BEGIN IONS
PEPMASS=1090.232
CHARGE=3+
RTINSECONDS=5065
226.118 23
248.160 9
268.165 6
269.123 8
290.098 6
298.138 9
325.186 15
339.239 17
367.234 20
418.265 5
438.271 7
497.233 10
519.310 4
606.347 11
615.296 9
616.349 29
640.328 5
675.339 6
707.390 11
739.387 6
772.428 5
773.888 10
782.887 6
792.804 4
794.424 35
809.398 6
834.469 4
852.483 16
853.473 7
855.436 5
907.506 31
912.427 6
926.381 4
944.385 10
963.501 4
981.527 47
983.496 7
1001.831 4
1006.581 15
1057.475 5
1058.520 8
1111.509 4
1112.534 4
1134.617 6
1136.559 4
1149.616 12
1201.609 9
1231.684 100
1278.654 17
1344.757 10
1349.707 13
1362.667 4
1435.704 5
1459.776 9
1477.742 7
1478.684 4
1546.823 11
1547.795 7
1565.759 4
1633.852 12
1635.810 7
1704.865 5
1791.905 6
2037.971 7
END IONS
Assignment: LGPVPSSTIEPAEAQSASSDLPQVLSTSTGLTK - almost certain
Elemental formula: C140H234N36O53
Calculated monoisotopic mass: 3267.6722 Da
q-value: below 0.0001
Neutral mass: 3267.674 Da
Fragment annotation: internal PQ (226.118); y2 (248.160); b3 (268.165); internal SSD (290.098); internal EPA (298.138); internal PQV (325.186); a4 (339.239); b4 (367.234); y4 (418.265); internal LPQV (438.271); internal PAEAQ (497.233); y5 (519.310); y6 (606.347); internal PSSTIE (615.296); y12²⁺ (616.349); y7 (707.390); b8 (739.387); y8 (794.424); b9-H2O (834.469); b9 (852.483); y9 (907.506); b10-H2O (963.501); b10 (981.527); y10 (1006.581); y11 (1134.617); b12 (1149.616); y12 (1231.684); b13 (1278.654); y13 (1344.757); b14 (1349.707); y14 (1459.776); b15 (1477.742); y15 (1546.823); y16 (1633.852); b17 (1635.810); b18-H2O (1704.865); y18 (1791.905); b21 (2037.971)

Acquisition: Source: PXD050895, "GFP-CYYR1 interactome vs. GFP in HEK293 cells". Sampled organism(s): Homo sapiens. The sample was digested using trypsin. MS/MS on Q Exactive HF-X, fragmentation by HCD.